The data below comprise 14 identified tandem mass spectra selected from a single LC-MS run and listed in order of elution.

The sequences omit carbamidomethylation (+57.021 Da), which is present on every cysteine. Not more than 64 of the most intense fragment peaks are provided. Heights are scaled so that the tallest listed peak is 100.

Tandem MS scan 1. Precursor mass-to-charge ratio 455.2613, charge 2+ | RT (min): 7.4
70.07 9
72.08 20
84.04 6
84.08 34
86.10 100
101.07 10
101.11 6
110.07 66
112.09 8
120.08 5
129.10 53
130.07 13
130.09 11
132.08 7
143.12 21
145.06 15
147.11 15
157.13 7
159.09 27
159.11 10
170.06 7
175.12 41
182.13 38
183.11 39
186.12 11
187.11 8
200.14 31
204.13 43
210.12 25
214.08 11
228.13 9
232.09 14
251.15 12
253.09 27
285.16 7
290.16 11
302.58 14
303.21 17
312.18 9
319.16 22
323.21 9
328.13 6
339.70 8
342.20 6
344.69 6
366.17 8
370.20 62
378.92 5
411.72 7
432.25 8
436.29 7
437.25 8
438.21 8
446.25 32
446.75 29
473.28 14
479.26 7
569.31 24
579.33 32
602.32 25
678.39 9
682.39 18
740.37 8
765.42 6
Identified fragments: 147.11 y(1), 204.13 y(2), 319.16 y(3), 569.31 y(5), 285.16 y(5)^2+, 682.39 y(6), 228.13 b(2), 129.10 y(1)-18, 130.09 y(1)-17, 186.12 y(2)-18, 187.11 y(2)-17, 438.21 y(4)-18, 210.12 b(2)-18, 323.21 b(3)-18, 436.29 b(4)-18, 344.69 b(6)-18^2+, 101.07 a(1), 200.14 a(2), 446.25 precursor-18^2+, 446.75 precursor-17^2+, 251.15 int(IH), 253.09 int(HD), 479.26 int(IIHD), 72.08 imm(V), 84.04 imm(Q-17), 84.08 imm(K-17), 86.10 imm(L/I), 101.11 imm(K), 110.07 imm(H)
Match: QVIIHDGK
Posterior probability: 0.95
Competing matches: n/a
Chemical formula: C40H68N12O12
Monoisotopic mass: 908.5080 Da
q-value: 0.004
Protein match: Oxidoreductase molybdopterin-binding domain-containing protein (ASPBRDRAFT_173972, A0A1L9UNY7)

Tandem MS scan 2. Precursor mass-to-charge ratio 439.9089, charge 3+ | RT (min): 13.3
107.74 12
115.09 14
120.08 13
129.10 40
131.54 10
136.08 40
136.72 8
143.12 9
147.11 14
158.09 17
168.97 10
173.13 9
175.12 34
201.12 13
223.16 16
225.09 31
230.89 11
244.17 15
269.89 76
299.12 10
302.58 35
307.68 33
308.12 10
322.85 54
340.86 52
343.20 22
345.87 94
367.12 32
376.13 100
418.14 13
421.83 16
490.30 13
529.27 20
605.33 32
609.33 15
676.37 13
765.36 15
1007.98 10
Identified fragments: 175.12 y(1), 490.30 y(4), 605.33 y(5), 676.37 y(6), 529.27 b(4), 158.09 y(1)-17
Match: RKDELADTTLR
Posterior probability: 0.90
Competing matches: n/a
Chemical formula: C54H96N18O20
Monoisotopic mass: 1316.7048 Da
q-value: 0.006
Protein match: Uncharacterized protein (ASPBRDRAFT_58241, A0A1L9U9G7)

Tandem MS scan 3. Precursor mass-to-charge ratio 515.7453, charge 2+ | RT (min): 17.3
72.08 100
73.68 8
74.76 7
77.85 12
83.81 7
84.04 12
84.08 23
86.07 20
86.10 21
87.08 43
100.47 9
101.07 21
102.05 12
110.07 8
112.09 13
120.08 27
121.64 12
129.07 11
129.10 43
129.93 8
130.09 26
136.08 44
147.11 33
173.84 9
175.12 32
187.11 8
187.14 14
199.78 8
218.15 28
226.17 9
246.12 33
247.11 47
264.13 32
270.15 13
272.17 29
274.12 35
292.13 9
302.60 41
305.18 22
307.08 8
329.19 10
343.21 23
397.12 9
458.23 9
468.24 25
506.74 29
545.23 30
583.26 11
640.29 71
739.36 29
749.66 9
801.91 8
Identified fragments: 147.11 y(1), 218.15 y(2), 305.18 y(3), 468.24 y(4), 583.26 y(5), 640.29 y(6), 739.36 y(7), 292.13 b(2), 129.10 y(1)-18, 130.09 y(1)-17, 274.12 b(2)-18, 545.23 b(5)-18, 101.07 a(1), 264.13 a(2), 506.74 precursor-18^2+, 72.08 imm(V), 84.04 imm(Q-17), 84.08 imm(K-17), 136.08 imm(Y)
Match: QYVGDYSAK
Posterior probability: 0.99
Competing matches: n/a
Chemical formula: C46H67N11O16
Monoisotopic mass: 1029.4767 Da
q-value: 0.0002
Protein match: Reticulon-like protein (ASPBRDRAFT_73790, A0A1L9UNV0)

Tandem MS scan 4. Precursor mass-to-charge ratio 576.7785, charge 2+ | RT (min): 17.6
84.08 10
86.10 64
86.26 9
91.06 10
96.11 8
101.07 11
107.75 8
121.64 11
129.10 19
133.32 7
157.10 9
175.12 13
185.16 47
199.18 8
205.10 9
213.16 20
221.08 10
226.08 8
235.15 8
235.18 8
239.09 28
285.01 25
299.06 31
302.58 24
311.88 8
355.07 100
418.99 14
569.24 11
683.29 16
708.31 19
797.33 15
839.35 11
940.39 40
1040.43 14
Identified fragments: 175.12 y(1), 708.31 y(6), 839.35 y(7), 940.39 y(8), 213.16 b(2), 185.16 a(2), 86.10 imm(L/I), 101.07 imm(Q)
Match: LVTMQCSGTR
Posterior probability: 0.90
Competing matches: n/a
Chemical formula: C45H81N15O16S2
Monoisotopic mass: 1151.5427 Da
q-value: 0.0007
Protein match: Oxidoreductase molybdopterin-binding domain-containing protein (ASPBRDRAFT_173972, A0A1L9UNY7)

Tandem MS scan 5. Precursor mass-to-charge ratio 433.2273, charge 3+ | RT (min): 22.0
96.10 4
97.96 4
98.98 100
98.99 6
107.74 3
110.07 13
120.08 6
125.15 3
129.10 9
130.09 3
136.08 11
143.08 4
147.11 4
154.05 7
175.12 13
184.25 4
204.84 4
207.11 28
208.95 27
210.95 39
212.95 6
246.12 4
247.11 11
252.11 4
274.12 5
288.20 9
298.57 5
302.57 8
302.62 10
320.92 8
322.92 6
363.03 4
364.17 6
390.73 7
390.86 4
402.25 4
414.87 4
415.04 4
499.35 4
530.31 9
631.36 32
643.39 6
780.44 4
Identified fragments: 175.12 y(1), 288.20 y(2), 402.25 y(3), 530.31 y(4), 643.39 y(5), 780.44 y(6), 390.73 y(6)^2+, 274.12 b(2)-18, 110.07 imm(H), 136.08 imm(Y)
Match: QYPEHLQNLR
Posterior probability: 0.99
Competing matches: n/a
Chemical formula: C57H88N18O17
Monoisotopic mass: 1296.6575 Da
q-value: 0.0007
Protein match: 4-aminobutyrate aminotransferase (ASPBRDRAFT_133004, A0A1L9UAE8)

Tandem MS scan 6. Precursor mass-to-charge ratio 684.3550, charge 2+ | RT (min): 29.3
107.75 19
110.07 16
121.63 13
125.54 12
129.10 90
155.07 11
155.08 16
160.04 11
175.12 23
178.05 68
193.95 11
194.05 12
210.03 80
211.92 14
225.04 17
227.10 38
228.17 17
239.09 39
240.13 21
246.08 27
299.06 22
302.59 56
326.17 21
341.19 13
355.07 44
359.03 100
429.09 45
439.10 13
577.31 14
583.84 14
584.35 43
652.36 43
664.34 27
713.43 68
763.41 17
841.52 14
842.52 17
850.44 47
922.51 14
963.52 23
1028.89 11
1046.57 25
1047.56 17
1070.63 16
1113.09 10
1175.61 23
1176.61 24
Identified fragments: 175.12 y(1), 577.31 y(5), 664.34 y(6), 763.41 y(7), 850.44 y(8), 963.52 y(9), 1046.57 y(10)-64, 1175.61 y(11)-64, 240.13 b(2)-18, 652.36 precursor-64^2+, 1176.61 y(11)-64 isotope
Match: KEM(+15.99)LSVSGTIMR
Posterior probability: 0.90
Competing matches: n/a
Chemical formula: C56H102N16O19S2
Monoisotopic mass: 1366.6949 Da
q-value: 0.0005
Protein match: Nephrocystin 3-like N-terminal domain-containing protein (ASPBRDRAFT_211648, A0A1L9U3L0)

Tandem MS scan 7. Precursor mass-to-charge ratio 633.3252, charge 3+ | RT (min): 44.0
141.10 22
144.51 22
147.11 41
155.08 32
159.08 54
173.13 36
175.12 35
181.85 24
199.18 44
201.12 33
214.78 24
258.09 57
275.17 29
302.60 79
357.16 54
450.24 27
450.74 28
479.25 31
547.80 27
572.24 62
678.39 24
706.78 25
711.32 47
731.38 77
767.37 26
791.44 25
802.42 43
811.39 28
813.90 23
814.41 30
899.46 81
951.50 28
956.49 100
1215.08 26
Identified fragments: 147.11 y(1), 731.38 y(7), 802.42 y(8), 899.46 y(9), 450.24 y(9)^2+, 956.49 y(10), 813.90 y(16)^2+, 159.08 b(2), 357.16 int(PCV), 572.24 int(PCVTN), 450.74 y(9)^2+ isotope, 814.41 y(16)^2+ isotope
Match: TGLPCVTNVGPAGSGHFVK
Posterior probability: 0.90
Competing matches: n/a
Chemical formula: C83H132N24O25S
Monoisotopic mass: 1896.9516 Da
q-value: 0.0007
Protein match: S-methyl-5'-thioadenosine phosphorylase (ASPBRDRAFT_167317, A0A1L9V204)

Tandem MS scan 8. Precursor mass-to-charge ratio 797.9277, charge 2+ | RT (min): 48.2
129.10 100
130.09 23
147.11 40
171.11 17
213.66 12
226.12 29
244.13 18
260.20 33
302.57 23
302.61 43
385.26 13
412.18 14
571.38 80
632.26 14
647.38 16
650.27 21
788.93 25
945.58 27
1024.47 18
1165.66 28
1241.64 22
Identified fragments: 147.11 y(1), 260.20 y(2), 571.38 y(5), 945.58 y(8), 1165.66 y(10), 647.38 y(11)^2+, 650.27 b(6), 1024.47 b(9), 129.10 y(1)-18, 130.09 y(1)-17, 412.18 b(4)-18, 632.26 b(6)-18, 788.93 precursor-18^2+, 226.12 int(QP), 244.13 int(DK)
Match: EGDKGYFVQPTILK
Posterior probability: 0.90
Competing matches: n/a
Chemical formula: C74H115N17O22
Monoisotopic mass: 1593.8403 Da
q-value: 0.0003
Protein match: aldehyde dehydrogenase (NAD(+)) (ASPBRDRAFT_33923, A0A1L9U790)

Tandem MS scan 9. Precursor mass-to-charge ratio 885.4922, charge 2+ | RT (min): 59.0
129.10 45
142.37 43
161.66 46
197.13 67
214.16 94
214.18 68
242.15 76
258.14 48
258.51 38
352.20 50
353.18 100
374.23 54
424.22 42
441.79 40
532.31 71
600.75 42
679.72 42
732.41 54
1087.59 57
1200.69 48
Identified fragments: 374.23 y(3), 532.31 y(5), 732.41 y(7), 1087.59 y(10), 1200.69 y(11), 242.15 b(2), 129.10 y(1)-18, 258.14 y(2)-17, 352.20 b(3)-18, 353.18 b(3)-17, 424.22 b(4)-17, 214.16 a(2)
Match: QIQAELNQLSISAVQK
Posterior probability: 0.90
Competing matches: n/a
Chemical formula: C76H132N22O26
Monoisotopic mass: 1768.9683 Da
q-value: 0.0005
Protein match: Alanine--tRNA ligase (ALA1, A0A1L9UII1)

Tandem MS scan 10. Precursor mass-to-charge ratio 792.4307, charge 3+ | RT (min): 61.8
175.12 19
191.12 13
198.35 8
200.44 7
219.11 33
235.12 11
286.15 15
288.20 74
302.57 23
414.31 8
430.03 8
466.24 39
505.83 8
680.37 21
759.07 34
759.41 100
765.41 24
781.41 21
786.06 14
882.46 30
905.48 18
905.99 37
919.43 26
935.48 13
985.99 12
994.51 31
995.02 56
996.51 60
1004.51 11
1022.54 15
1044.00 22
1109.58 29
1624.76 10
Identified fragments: 175.12 y(1), 680.37 y(6), 781.41 y(7), 882.46 y(8), 996.51 y(9), 1109.58 y(10), 905.48 y(17)^2+, 1022.54 y(19)^2+, 219.11 b(2), 191.12 a(2)
Match: FALPHLSKGDSIINTTSTVAFR
Posterior probability: 0.90
Competing matches: n/a
Chemical formula: C107H171N29O32
Monoisotopic mass: 2374.2645 Da
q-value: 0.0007
Protein match: Oxidoreductase (ASPBRDRAFT_176417, A0A1L9UMG6)

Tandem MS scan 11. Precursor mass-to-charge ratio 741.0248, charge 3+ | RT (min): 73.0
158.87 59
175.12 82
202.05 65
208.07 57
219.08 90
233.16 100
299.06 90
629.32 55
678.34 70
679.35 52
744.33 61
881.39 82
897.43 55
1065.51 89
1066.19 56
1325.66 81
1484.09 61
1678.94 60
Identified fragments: 175.12 y(1), 744.33 y(5), 881.39 y(6), 1065.51 y(8), 1325.66 y(10), 219.08 b(2)
Match: AM(+15.99)LCQIYFLALHDQYYR
Posterior probability: 0.90
Competing matches: n/a
Chemical formula: C102H149N25O27S2
Monoisotopic mass: 2220.0496 Da
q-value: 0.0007
Protein match: Eukaryotic translation initiation factor 3 subunit C (NIP1, A0A1L9UYV2)

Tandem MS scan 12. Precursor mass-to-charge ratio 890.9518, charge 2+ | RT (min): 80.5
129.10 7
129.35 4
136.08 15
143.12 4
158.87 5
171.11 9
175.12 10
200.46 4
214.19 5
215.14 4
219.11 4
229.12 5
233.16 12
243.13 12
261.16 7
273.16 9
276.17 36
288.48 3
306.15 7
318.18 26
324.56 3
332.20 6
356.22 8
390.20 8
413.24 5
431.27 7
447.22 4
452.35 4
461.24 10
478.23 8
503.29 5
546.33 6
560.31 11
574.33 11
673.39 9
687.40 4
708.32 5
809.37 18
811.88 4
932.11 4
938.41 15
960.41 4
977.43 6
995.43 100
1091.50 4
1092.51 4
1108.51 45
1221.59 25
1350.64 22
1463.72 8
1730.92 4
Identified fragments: 175.12 y(1), 276.17 y(2), 478.23 y(4), 708.32 y(6), 809.37 y(7), 938.41 y(8), 995.43 y(9), 1108.51 y(10), 1221.59 y(11), 1350.64 y(12), 1463.72 y(13), 171.11 b(2), 318.18 b(3), 431.27 b(4), 560.31 b(5), 673.39 b(6), 143.12 a(2), 215.14 int(IE-28), 219.11 int(AF), 233.16 int(FI-28), 243.13 int(IE), 261.16 int(FI), 356.22 int(IEL), 390.20 int(FIE), 413.24 int(ELLG), 461.24 int(AFIE), 503.29 int(FIEL)
Match: VAFIELLGETTESDTR
Posterior probability: 0.99
Competing matches: n/a
Chemical formula: C77H125N19O29
Monoisotopic mass: 1779.8891 Da
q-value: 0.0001
Protein match: Phosphotransferase (ASPBRDRAFT_136807, A0A1L9U595)

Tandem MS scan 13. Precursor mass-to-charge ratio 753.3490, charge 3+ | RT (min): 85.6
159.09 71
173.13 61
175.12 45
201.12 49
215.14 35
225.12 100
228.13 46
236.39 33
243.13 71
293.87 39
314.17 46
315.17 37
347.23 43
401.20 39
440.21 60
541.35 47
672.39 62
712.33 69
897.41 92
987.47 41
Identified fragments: 175.12 y(1), 712.33 y(5), 897.41 y(7), 243.13 b(2), 314.17 b(3), 401.20 b(4), 225.12 b(2)-18, 440.21 b(5)-18, 215.14 a(2), 173.13 int(SI-28), 201.12 int(SI)
Match: (+42.01)-SLASGVSITDECVNAFNEFR
Posterior probability: 0.90
Competing matches: n/a
Chemical formula: C96H148N26O35S
Monoisotopic mass: 2257.0321 Da
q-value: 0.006
Protein match: Cofilin (ASPBRDRAFT_24854, A0A1L9UZQ5)

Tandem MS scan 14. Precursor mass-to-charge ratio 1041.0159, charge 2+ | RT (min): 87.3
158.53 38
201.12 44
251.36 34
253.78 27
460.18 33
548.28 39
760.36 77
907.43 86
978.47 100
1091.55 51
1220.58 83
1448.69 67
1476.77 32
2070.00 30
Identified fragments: 548.28 y(4), 760.36 y(6), 907.43 y(7), 978.47 y(8), 1091.55 y(9), 1220.58 y(10), 1448.69 y(12)
Match: SGIEFVDLEIAFPDEMLR
Posterior probability: 0.90
Competing matches: n/a
Chemical formula: C94H145N21O30S
Monoisotopic mass: 2080.0187 Da
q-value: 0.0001
Protein match: Pentafunctional AROM polypeptide (ASPBRDRAFT_506980, A0A1L9UP61)

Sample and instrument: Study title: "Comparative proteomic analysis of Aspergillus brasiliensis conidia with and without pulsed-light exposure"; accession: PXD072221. Species sampled: Aspergillus brasiliensis CBS 101740. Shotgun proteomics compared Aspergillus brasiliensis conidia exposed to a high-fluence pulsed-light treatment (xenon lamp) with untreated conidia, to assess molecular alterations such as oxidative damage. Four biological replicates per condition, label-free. The sample: strain: CBS 101740; material: conidia; treatment: untreated control; dose: 0 J/cm2. Proteins were proteolysed with trypsin. MS used: Q Exactive HF.